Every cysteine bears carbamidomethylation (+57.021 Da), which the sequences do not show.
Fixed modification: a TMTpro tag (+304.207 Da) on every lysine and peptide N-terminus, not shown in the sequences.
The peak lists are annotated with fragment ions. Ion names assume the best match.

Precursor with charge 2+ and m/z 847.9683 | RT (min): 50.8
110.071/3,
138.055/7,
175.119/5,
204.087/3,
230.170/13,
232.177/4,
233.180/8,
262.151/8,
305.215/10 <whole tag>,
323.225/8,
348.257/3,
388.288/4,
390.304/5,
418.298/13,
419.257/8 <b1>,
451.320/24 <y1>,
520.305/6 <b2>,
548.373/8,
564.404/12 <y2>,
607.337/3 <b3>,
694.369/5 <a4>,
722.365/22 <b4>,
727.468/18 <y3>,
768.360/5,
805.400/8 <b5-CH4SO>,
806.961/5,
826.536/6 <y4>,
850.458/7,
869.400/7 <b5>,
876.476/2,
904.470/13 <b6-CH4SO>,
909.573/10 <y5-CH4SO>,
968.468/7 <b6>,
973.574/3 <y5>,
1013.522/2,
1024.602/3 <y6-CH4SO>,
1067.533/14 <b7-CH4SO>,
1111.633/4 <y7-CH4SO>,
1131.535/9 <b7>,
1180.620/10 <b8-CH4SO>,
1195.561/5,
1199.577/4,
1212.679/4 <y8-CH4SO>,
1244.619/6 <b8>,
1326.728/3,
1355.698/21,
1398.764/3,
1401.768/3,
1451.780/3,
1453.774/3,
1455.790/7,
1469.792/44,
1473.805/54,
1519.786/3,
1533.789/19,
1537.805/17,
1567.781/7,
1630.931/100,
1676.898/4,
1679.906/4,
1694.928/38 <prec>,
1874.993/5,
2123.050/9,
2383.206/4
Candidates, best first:
#1 NTSDM(+15.99)VYLK, near certain
PTMs: oxidation on M5
Molecular formula: C62[13C]14H125N13[15N]4O23S
Explained intensity: 37%
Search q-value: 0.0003
Source protein: Disks large homolog 3 (Dlg3, Q62936)
Residues: 318-326
Protein's organism: Rattus norvegicus

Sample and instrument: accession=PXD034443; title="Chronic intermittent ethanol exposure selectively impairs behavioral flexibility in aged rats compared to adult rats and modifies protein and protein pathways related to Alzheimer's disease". The sample under study is from Rattus norvegicus. Recorded for this sample: material: hippocampus; time: aged (70 weeks old at start); tmt mix: ethanol gavage and water gavage rats; fraction: 2. The peptides result from digestion with trypsin. The instrument in this experiment was Q Exactive HF.